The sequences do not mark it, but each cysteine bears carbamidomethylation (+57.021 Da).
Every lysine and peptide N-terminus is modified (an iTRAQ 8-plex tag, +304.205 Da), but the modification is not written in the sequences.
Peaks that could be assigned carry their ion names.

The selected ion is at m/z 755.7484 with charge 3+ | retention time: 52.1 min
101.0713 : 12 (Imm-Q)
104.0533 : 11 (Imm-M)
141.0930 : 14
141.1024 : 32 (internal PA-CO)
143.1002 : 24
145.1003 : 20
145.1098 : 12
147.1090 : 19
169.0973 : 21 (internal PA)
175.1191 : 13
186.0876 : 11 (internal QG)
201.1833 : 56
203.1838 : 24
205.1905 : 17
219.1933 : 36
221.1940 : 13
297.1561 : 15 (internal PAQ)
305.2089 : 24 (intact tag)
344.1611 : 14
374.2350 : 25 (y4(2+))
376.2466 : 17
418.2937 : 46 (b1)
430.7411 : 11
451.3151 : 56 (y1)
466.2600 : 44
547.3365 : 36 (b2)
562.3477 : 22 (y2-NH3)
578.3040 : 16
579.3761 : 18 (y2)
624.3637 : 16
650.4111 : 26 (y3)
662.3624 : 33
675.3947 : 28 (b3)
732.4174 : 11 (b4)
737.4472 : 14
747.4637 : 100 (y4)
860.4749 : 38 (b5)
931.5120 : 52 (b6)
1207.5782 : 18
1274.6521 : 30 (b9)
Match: LEQGQAIDDLMPAQK
Confidence: 99%
PTMs: only the fixed ones
Elemental formula: C84[13C]14H165N25[15N]2O31S
Calculated mass: 2264.2296 Da
Mass error: -2.7 ppm
Bonds covered: 11 of 14
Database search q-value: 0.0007
Protein match: Creatine kinase B-type (CKB, P12277)
Organism: Homo sapiens
Observed mass: 2264.223 Da
Residues whose order the peaks leave open: I7-D9, L10-M11

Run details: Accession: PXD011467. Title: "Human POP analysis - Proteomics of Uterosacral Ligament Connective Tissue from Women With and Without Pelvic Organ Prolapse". Sample organism: Homo sapiens. Conditions of this sample: material: uterosacral ligament connective tissue. Proteins were digested with trypsin. Instrument for these spectra: Q Exactive.